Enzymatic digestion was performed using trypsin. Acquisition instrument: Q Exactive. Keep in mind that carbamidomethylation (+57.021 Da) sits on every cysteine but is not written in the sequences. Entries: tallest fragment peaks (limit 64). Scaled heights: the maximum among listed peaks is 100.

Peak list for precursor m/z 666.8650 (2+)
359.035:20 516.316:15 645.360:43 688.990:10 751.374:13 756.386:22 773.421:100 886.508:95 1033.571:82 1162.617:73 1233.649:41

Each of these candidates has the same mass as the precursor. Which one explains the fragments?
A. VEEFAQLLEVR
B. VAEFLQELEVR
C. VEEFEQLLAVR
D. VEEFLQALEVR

B: VAEFLQELEVR.

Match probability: 99%
Peaks accounted for: {"773.421": "y6", "886.508": "y7", "1033.571": "y8", "1162.617": "y9", "645.360": "y5", "1233.649": "y10", "756.386": "y6-NH3", "516.316": "y4"}